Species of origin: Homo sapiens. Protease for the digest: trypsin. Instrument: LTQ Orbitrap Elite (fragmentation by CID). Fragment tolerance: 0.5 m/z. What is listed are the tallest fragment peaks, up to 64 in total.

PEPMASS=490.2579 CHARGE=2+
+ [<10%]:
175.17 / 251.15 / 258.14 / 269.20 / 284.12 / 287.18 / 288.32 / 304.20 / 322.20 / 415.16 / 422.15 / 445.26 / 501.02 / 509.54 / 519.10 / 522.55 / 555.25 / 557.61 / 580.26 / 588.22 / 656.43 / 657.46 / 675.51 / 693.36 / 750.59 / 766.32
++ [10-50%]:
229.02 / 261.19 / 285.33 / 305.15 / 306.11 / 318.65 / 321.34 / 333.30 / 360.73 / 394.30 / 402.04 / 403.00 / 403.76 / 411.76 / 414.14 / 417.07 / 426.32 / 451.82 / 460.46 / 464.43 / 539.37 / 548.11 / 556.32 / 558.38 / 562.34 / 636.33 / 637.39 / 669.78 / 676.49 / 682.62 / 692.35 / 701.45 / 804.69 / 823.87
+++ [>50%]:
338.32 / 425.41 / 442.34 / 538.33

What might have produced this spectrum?
(fo)-EFHLHLR (confidence 85%)

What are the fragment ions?
| m/z | ion |
|---|---|
| 175.17 | y1 |
| 287.18 | b2-18 |
| 288.32 | y2 |
| 305.15 | b2 |
| 338.32 | y5^2+ |
| 414.14 | a3 |
| 425.41 | y3 |
| 426.32 | y3 iso1 |
| 442.34 | b3 |
| 538.33 | y4 |
| 539.37 | y4 iso1 |
| 555.25 | b4 |
| 675.51 | y5 |
| 692.35 | b5 |
| 693.36 | b5 iso1 |

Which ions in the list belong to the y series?
y1, y2, y3, y4 and y5.

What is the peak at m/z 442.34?
m/z 442.34 is assigned as b3, that is, the first 3 residues (EFH), charge 1+.

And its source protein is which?
Complement C4-A (C4A, P0C0L4), residues 832 to 838; it is shared, with other genes numbering 1.